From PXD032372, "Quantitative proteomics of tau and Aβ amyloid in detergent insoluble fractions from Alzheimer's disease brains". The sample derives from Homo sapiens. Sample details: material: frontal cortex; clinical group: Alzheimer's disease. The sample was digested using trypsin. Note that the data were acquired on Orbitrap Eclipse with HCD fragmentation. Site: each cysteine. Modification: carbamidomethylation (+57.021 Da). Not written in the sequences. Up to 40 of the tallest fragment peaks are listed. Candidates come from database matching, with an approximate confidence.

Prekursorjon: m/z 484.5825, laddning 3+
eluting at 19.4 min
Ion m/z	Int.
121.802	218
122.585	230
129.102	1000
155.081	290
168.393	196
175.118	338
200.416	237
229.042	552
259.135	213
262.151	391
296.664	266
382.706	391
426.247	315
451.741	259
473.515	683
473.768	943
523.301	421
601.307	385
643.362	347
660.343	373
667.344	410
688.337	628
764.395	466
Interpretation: RGSSAAASPGSPPPGR [probable, 90%]
Mods: none; Chemical formula: C59H98N22O21; Precursor mass error: -1.4 ppm; Matched intensity: 49%; Cleavages seen: 6 of 15; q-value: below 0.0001; From protein: Serine/threonine-protein kinase 32C (STK32C, Q86UX6); Residues whose order the peaks leave open: R1-A7, G10-S11, P13-G15
Fragment matches:
- 155.081: internal PG
- 175.118: y(1)
- 262.151: y(5)++
- 296.664: y(6)-H2O++
- 382.706: y(8)++
- 426.247: y(4)
- 523.301: y(5)
- 601.307: b(7)
- 660.343: a(8)
- 667.344: y(7)
- 688.337: b(8)
- 764.395: y(8)